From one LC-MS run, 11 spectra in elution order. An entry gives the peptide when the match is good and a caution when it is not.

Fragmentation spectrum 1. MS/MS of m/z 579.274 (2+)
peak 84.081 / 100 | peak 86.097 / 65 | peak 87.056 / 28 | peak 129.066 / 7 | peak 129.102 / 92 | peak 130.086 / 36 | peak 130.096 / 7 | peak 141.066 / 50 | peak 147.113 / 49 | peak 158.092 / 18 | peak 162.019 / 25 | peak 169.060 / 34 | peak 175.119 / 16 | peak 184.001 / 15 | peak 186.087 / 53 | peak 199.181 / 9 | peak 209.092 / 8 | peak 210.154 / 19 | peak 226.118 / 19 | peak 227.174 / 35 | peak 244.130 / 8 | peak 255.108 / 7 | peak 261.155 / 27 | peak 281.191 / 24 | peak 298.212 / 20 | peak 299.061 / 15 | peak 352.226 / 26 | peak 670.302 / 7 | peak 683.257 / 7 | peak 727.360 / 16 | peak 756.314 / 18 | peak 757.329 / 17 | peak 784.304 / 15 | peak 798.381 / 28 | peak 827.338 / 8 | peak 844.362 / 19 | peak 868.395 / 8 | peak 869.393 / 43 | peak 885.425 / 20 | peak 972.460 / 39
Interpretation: ANSSATETINK with a sodium ion in place of a proton (+21.982 Da); the site is not settled (0.90)
Protein: Desmoplakin (DSP, P15924)
Residues: 1517-1527
Assignments: 84.081 Imm-K-NH3, 86.097 Imm-L/I, 87.056 Imm-N, 129.102 y1-H2O, 130.086 y1-NH3, 147.113 y1, 158.092 a2, 169.060 b2-NH3, 186.087 b2, 244.130 y2-NH3, 255.108 b3-H2O, 261.155 y2, 683.257 b7, 727.360 y6, 756.314 a8, 784.304 b8, 868.395 y8-NH3, 885.425 y8, 972.460 y9

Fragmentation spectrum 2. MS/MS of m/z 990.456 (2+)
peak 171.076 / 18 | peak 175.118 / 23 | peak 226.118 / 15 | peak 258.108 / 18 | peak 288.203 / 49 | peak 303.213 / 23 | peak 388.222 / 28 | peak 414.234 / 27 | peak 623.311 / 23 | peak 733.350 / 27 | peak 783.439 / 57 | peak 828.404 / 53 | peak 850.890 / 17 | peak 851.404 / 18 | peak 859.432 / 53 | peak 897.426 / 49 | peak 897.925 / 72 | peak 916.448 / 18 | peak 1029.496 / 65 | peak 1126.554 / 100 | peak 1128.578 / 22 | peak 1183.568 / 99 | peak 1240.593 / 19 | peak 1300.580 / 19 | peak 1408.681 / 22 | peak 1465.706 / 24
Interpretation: GEP[+15.9949]GSAGPQGPP[+15.9949]GPSGEEGKR (0.70)
Assignments: 171.076 int P[+15.9949]G, 175.118 y1, 226.118 int PQ, 258.108 int P[+15.9949]GS, 303.213 y2, 733.350 y15^2+, 859.432 y8, 897.426 y19^2+, 897.925 y19^2+ iso1, 916.448 y9, 1029.496 y10, 1126.554 y11, 1183.568 y12, 1408.681 y14, 1465.706 y15

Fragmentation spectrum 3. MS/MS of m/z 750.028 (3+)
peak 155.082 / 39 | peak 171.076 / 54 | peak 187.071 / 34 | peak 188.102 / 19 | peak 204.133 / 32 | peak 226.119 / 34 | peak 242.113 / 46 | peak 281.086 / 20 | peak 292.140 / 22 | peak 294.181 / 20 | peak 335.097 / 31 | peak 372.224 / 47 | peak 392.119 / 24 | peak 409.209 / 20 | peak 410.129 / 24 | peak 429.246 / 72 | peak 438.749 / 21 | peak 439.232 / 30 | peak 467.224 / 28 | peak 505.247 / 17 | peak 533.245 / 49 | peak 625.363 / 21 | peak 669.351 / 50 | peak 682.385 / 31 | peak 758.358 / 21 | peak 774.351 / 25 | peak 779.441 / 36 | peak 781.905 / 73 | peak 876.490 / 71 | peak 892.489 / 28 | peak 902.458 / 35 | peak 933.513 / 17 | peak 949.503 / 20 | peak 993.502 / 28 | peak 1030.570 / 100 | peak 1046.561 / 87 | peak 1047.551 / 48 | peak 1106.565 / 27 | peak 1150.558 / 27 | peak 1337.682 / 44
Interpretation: GENGSP[+15.9949]GAPGAPGHP[+15.9949]GPPGPVGPAGK (0.45); or GENGSP[+15.9949]GAPGAP[+15.9949]GHPGPPGPVGPAGK (0.25)
The fragments leave the site open.
Assignments (best match): 155.082 int PG, 171.076 int P[+15.9949]G, 187.071 b2, 204.133 y2, 226.119 int GAP, 242.113 int P[+15.9949]GA, 292.140 int PGH, 372.224 y4, 429.246 y5, 438.749 y10^2+, 467.224 int P[+15.9949]GAPGA, 625.363 y7, 669.351 y15^2+, 682.385 y8, 779.441 y9, 781.905 y18^2+, 876.490 y10, 902.458 y21^2+, 933.513 y11, 1046.561 y12, 1337.682 y15

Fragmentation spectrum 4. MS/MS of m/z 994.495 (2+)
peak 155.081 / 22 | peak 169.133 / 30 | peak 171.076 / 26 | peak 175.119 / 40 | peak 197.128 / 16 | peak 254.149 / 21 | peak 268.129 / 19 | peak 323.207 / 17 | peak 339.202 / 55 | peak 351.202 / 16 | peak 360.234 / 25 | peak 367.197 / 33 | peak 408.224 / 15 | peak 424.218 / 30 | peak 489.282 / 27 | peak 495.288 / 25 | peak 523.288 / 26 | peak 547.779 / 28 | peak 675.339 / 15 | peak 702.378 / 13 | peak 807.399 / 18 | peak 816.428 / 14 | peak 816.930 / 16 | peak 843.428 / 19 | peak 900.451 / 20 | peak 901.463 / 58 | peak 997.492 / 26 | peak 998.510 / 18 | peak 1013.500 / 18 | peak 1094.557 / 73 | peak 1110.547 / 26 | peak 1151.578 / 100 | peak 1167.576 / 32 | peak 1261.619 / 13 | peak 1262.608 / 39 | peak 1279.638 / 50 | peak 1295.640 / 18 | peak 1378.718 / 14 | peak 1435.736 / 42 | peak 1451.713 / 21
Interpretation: GEP[+15.9949]GPVGVQGPPGPAGEEGKR (0.75)
Assignments: 155.081 int GP, 169.133 int PV-CO, 171.076 int P[+15.9949]G, 175.119 y1, 197.128 int PV, 254.149 int GPV, 268.129 int P[+15.9949]GP, 360.234 y3, 367.197 int P[+15.9949]GPV, 424.218 int P[+15.9949]GPVG, 489.282 y4, 523.288 int P[+15.9949]GPVGV, 547.779 y11^2+, 675.339 y6, 816.428 y17^2+, 816.930 y17^2+ iso1, 843.428 y8, 900.451 y9, 901.463 y19^2+, 1094.557 y11, 1151.578 y12, 1261.619 y13-H2O, 1262.608 y13-NH3, 1279.638 y13, 1295.640 b15-H2O, 1378.718 y14, 1435.736 y15

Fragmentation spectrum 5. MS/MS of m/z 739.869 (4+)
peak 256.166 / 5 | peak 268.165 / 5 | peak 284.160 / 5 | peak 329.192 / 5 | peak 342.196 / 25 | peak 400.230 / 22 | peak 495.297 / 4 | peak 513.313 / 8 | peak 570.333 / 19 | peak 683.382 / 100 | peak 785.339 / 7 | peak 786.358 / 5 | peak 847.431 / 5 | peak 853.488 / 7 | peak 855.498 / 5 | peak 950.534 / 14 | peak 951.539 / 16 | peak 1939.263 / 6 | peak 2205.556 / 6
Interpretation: not identified

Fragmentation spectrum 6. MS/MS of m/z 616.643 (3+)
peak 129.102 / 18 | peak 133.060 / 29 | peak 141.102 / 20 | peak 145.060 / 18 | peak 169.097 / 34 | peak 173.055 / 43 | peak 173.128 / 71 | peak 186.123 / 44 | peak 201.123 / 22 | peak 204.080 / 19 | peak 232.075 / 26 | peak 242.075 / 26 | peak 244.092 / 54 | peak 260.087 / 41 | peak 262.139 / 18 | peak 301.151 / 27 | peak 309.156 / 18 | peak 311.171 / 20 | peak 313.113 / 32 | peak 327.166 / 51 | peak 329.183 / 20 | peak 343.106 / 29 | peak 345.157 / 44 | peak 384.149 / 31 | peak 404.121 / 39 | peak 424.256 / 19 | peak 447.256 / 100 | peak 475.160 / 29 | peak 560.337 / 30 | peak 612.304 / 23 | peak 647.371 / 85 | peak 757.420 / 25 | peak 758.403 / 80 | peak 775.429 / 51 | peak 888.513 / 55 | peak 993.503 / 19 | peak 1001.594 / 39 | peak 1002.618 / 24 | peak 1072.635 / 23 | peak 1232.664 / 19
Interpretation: GDSIDQC[+57.0215]ALIQSIK[+57.0215]DK (0.70)
Assignments: 129.102 y1-H2O, 145.060 a2, 173.055 b2, 173.128 int SI-CO, 201.123 int SI, 204.080 int C[+57.0215]A-CO, 232.075 int C[+57.0215]A, 242.075 b3-H2O, 244.092 int DQ, 260.087 b3, 262.139 y2, 301.151 int K[+57.0215]D, 311.171 int IQS-H2O, 329.183 int IQS, 345.157 int C[+57.0215]AL, 404.121 int DQC[+57.0215], 447.256 y3, 475.160 int DQC[+57.0215]A, 560.337 y4, 647.371 y5, 757.420 y6-H2O, 758.403 y6-NH3, 775.429 y6, 888.513 y7, 1001.594 y8, 1072.635 y9, 1232.664 y10

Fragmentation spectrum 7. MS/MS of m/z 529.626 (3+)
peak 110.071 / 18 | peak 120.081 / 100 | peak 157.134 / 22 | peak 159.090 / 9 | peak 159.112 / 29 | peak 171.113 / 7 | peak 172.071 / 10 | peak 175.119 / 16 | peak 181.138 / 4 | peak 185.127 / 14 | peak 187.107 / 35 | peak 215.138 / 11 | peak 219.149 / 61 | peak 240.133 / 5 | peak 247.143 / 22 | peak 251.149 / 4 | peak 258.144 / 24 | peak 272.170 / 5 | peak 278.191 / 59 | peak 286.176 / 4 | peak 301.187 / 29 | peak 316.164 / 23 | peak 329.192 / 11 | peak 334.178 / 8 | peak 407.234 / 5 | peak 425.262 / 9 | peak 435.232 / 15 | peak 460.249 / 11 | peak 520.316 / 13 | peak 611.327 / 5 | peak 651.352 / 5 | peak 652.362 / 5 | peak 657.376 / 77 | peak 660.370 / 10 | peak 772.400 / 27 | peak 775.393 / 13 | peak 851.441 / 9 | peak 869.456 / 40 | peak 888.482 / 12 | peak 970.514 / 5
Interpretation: VFSVAITPDHLEPR[+6.0201] (0.99)
Intensity explained: 83%
Protein: Collagen alpha-1(VI) chain (COL6A1, P12109)
Residues: 186-199
Assignments: 110.071 Imm-H, 120.081 Imm-F, 157.134 int AI-CO, 159.112 int SV-CO, 171.113 int VA, 181.138 y1, 185.127 int AI, 187.107 int SV, 215.138 int IT, 219.149 a2, 240.133 int SVA-H2O, 247.143 b2, 251.149 int HL, 258.144 int SVA, 278.191 y2, 286.176 int AIT, 316.164 b3-H2O, 329.192 y5^2+, 334.178 b3, 407.234 y3, 435.232 y7^2+, 520.316 y4, 657.376 y5, 772.400 y6, 851.441 y7-H2O, 869.456 y7, 970.514 y8

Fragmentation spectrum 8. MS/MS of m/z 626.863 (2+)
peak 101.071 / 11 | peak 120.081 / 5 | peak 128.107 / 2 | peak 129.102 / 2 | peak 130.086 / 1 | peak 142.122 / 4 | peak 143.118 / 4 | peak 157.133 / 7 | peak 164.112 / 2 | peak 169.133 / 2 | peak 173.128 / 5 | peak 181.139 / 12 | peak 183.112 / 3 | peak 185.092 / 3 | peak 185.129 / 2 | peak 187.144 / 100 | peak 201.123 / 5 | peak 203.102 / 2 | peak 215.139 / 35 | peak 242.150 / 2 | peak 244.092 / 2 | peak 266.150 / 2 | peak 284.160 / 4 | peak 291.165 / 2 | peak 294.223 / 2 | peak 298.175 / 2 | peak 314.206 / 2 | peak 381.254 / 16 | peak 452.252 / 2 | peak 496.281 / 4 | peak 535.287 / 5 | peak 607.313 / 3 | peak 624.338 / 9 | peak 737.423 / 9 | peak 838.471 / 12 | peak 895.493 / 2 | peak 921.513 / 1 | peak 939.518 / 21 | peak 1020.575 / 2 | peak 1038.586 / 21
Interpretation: TIVTTLQDSIR[+6.0201] (0.99)
Intensity explained: 86%
Protein: Thrombospondin-1 (THBS1, P07996)
Residues: 289-299
Assignments: 101.071 Imm-Q, 164.112 y1-NH3, 173.128 int VT-CO, 181.139 y1, 183.112 int VT-H2O, 185.092 int TT-H2O, 187.144 a2, 201.123 int VT, 203.102 int TT, 215.139 b2, 242.150 int LQ, 244.092 int QD, 294.223 y2, 314.206 b3, 381.254 y3, 496.281 y4, 607.313 y5-NH3, 624.338 y5, 737.423 y6, 838.471 y7, 921.513 y8-H2O, 939.518 y8, 1020.575 y9-H2O, 1038.586 y9

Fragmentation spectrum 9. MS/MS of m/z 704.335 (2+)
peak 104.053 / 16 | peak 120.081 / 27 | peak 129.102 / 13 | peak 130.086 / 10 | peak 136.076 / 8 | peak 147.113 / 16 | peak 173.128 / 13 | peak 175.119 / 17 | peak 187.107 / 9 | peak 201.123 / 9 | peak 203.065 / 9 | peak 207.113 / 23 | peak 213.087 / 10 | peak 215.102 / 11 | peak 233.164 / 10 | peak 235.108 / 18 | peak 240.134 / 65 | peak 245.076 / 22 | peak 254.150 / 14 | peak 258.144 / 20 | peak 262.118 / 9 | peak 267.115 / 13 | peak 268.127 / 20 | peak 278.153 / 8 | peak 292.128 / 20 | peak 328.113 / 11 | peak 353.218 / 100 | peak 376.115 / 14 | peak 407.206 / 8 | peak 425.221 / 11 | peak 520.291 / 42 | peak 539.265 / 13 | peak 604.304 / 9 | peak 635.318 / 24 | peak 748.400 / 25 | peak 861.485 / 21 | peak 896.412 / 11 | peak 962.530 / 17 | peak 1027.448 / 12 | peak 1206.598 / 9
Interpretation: VD[-18.0106]ALMDEINFMK (0.50)
Assignments: 104.053 Imm-M, 120.081 Imm-F, 129.102 y1-H2O, 130.086 y1-NH3, 147.113 y1, 240.134 a3, 268.127 b3, 278.153 y2, 376.115 int MDE, 425.221 y3, 539.265 y4, 635.318 y5-NH3, 896.412 y7, 1027.448 y8

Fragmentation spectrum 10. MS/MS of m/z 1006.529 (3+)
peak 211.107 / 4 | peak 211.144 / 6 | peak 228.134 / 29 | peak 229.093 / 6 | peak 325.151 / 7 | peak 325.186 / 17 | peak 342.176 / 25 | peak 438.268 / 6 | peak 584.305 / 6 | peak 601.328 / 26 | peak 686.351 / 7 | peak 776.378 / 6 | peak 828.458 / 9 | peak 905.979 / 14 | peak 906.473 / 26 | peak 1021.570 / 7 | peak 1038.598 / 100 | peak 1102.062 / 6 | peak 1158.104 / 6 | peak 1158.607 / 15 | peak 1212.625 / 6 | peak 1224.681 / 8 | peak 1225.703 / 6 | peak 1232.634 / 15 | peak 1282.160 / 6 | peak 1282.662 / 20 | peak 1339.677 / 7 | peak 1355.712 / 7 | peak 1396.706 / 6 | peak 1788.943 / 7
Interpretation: LNNLTFLYLDHNALESVPLNLPESLR + a sodium ion in place of a proton (+21.982 Da) (site open) (0.40)
Assignments: 211.107 b2-NH3, 211.144 int PL, 228.134 b2, 229.093 int NN, 325.151 b3-NH3, 325.186 int PLN, 342.176 b3, 438.268 int PLNL, 584.305 y5-NH3, 601.328 y5, 686.351 b6-NH3, 776.378 b13^2+, 828.458 y7, 1021.570 y9-NH3, 1038.598 y9, 1158.104 y20^2+, 1158.607 y20^2+ iso1, 1224.681 y11, 1282.160 y22^2+, 1788.943 y16

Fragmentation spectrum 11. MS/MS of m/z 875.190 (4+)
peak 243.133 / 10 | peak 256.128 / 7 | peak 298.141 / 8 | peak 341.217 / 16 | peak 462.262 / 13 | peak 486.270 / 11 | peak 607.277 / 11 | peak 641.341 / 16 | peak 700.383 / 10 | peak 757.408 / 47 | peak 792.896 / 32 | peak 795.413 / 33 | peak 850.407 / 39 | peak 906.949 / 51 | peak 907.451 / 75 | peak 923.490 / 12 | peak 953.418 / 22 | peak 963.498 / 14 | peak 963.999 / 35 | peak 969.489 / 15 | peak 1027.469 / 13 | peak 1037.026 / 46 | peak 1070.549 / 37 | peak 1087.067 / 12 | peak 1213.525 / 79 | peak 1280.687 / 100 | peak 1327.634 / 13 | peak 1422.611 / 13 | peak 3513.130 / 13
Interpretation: YPPPAVESDAADIVFLIDSSEGVRPDGFAH[+57.0215]IR (0.35)
Assignments: 641.341 y11^2+, 700.383 y5, 757.408 y6, 792.896 y14^2+, 850.407 y15^2+, 906.949 y16^2+, 907.451 y16^2+ iso1, 963.498 y17^2+, 969.489 y8, 1027.469 b10, 1037.026 y18^2+, 1213.525 b12

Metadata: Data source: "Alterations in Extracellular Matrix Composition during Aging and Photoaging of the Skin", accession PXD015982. The material is from Homo sapiens. Sample conditions: material: skin, inner arm (sun-protected). enzyme=trypsin. MS instrument: LTQ Orbitrap Velos.